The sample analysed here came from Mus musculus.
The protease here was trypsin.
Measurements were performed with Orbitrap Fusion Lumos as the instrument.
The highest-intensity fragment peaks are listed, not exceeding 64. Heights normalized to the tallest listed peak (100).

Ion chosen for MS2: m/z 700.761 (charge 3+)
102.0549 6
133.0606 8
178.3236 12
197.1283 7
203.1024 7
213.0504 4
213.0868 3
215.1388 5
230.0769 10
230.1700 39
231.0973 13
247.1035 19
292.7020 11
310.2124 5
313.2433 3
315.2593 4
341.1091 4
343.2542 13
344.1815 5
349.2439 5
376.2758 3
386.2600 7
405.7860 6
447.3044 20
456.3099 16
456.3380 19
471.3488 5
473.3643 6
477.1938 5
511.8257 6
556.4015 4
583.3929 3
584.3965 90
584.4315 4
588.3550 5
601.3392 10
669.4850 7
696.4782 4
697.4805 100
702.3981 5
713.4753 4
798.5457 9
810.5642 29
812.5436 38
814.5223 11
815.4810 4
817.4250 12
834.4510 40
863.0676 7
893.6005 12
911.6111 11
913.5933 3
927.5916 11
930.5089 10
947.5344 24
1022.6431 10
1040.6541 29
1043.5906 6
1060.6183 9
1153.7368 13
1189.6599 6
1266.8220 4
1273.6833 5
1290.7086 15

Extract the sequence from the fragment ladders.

With a charge of 3+, the precursor at m/z 700.761 amounts to 2099.261 Da as a neutral molecule.

y-ion series, C-terminus onward, starting at 19.018 (water plus a proton):
y1 133.0606: +114.0428 = N
y2 247.1035: +114.0429 = N
y4 477.1938: +230.0903 = perhaps E + T, or M + V (order unknown)
y5 834.4510: +357.2572 = K(+229.16)
y6 947.5344: +113.0834 = L/I
y7 1060.6183: +113.0839 = L/I
y8 1189.6599: +129.0416 = E
y9 1290.7086: +101.0487 = T
Final y -> MH+: 809.56 = unidentified residues

The b ions, taken from the N-terminus, build up from a proton (1.007):
b1 343.2542: +342.2469 = L/I with the terminal +229.16
b2 456.3380: +113.0838 = L/I
b3 584.3965: +128.0585 = Q
b4 697.4805: +113.0840 = L/I
b5 810.5642: +113.0837 = L/I
b6 911.6111: +101.0469 = T
b7 1040.6541: +129.0430 = E
b8 1153.7368: +113.0827 = L/I
b9 1266.8220: +113.0852 = L/I

That gives (tmt)-LLQLLTELLK(tmt)<230.0903>NN; these steps do not settle the rest. L stands for leucine or isoleucine, which have the same mass.

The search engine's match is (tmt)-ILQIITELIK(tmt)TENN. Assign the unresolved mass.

The gap of 230.0903 is TE, calculated 230.090.
Its calculated mass is 2099.261 Da, and the precursor gives 2099.261.

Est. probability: 0.99
Ions assigned: b4 697.4805, b3 584.3965, y5 834.4510, intact tag 230.1700, b10^2 812.5436, b7 1040.6541, b5 810.5642, y6 947.5344, b2 456.3380, y2 247.1035, y9 1290.7086, internal TE 231.0973, b8 1153.7368, b1 343.2542, y5-17 817.4250, b6-18 893.6005, b12^2 927.5916, b6 911.6111, b7-18 1022.6431, y2-17 230.0769, y6-17 930.5089, y7 1060.6183, y1 133.0606, internal TE-28 203.1024, b11^2 863.0676, a4 669.4850, internal IT-18 197.1283, immonium E 102.0549, y7-17 1043.5906, y8 1189.6599, y4 477.1938, y10^2 702.3981, internal IT 215.1388, y9-17 1273.6833, internal K(tmt)TE 588.3550, internal ITE 344.1815, internal IK(tmt) 471.3488, a1 315.2593, a3 556.4015, b9 1266.8220, internal LIK(tmt) 584.4315, internal ELIK(tmt) 713.4753, internal TE-18 213.0868